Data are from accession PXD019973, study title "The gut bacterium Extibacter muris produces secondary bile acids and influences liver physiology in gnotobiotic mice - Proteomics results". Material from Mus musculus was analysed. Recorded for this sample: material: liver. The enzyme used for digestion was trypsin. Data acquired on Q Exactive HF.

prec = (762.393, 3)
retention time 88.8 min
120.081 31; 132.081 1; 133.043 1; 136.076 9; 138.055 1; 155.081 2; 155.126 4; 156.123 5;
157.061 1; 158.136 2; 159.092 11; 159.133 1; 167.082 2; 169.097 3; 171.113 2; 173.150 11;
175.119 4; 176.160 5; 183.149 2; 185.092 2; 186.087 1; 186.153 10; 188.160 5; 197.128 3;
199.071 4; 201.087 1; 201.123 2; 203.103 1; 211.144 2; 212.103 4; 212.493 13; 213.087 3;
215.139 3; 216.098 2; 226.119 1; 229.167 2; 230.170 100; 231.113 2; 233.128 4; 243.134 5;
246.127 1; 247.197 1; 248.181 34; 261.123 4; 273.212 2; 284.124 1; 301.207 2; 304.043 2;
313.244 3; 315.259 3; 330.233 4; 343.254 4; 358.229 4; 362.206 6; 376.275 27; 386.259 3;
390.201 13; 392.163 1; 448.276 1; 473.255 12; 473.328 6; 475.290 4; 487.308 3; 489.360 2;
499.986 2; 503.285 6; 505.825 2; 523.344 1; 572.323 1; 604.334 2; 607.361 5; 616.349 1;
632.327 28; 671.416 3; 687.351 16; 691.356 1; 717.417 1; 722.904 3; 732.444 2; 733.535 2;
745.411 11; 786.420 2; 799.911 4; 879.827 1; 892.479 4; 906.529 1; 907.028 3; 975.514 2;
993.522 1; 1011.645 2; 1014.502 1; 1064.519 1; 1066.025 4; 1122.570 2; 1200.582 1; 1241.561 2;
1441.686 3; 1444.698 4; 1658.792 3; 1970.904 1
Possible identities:
#1 (tmt)-QDVDVWLWQQEGSSK(tmt) with a sodium ion in place of a proton (+21.982 Da) (unlocalised) (90%)
Protein match: 3-hydroxyanthranilate 3,4-dioxygenase (Haao, Q78JT3) | Measured neutral mass: 2284.157 Da
Matched peaks: y(1) at 376.275; y(4) at 607.361; y(7) at 1014.502; y(8) at 1200.582; y(11) 2+ at 799.911; b(1) at 358.229; b(2) at 473.255; b(3) at 572.323; b(4) at 687.351; b(5) at 786.420; a(1) at 330.233; imm(W) at 159.092; intact tag at 230.170